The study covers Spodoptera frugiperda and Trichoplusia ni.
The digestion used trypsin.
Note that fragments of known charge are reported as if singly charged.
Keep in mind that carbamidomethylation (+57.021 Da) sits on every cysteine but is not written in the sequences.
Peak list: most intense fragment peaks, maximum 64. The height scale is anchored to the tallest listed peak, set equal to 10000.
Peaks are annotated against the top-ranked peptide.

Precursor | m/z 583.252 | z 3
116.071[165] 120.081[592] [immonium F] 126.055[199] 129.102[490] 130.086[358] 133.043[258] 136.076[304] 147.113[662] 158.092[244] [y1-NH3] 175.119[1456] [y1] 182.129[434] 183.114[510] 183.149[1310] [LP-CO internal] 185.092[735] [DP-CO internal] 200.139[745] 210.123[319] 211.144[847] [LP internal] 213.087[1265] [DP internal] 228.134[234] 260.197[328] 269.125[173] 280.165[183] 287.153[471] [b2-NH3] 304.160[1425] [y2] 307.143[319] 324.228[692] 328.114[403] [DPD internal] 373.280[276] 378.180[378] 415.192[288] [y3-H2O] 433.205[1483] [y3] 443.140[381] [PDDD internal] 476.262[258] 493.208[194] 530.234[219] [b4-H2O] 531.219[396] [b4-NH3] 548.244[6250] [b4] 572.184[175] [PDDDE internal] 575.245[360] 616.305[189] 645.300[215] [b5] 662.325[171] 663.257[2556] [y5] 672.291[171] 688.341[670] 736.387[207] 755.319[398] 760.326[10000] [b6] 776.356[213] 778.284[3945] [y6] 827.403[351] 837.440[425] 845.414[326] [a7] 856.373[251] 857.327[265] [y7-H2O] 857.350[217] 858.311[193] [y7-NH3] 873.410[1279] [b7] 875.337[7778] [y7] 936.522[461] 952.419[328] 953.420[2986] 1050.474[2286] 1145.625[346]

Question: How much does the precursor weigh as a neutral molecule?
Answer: 1746.734 Da [(m/z − 1.00728) × 3].

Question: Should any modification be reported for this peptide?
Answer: No.

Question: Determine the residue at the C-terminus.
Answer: Arginine [R].

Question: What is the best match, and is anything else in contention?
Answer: FREDPDLPDDDEER - 99%

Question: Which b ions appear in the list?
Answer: b4, b5, b6 and b7.

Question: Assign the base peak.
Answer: The peak at m/z 760.326 is assigned to b6, which represents the first 6 residues (FREDPD), charge 1+.

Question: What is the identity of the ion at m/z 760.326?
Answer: That's b6 at m/z 760.326, in other words the first 6 residues (FREDPD), charge 1+.